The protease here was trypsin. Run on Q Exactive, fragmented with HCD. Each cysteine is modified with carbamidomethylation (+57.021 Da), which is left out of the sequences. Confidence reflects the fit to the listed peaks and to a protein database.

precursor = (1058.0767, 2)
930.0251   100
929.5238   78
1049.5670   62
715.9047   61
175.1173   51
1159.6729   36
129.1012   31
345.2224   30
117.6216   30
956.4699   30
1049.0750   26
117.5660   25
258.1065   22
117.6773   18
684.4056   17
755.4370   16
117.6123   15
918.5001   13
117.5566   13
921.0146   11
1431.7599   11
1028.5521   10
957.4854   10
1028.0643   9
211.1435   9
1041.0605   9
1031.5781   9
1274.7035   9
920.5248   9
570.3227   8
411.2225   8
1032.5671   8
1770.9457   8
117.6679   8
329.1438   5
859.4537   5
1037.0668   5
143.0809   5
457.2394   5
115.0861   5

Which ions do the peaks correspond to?
175.1173: y1
345.2224: y3
684.4056: y6
755.4370: y7
918.5001: y8
1031.5781: y9
1159.6729: y10
1274.7035: y11
715.9047: y12++
929.5238: y16++
143.0809: b2
258.1065: b3
329.1438: b4
457.2394: b5
570.3227: b6
956.4699: b9
1431.7599: b13
1770.9457: b16
920.5248: y16-H2O++
921.0146: y16-NH3++
115.0861: a2
1049.0750: p-H2O++
1049.5670: p-NH3++
211.1435: int(PL)
411.2225: int(APLE)
930.0251: y16++ isotope

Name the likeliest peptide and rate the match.
AADAKIDRDKLYAPLEAVR, probability 99%

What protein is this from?
Large ribosomal subunit protein uL1 (rplA, P48950), residues 10 to 28.

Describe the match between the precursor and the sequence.
Error -4.5 ppm vs. calculated m/z 1058.0815.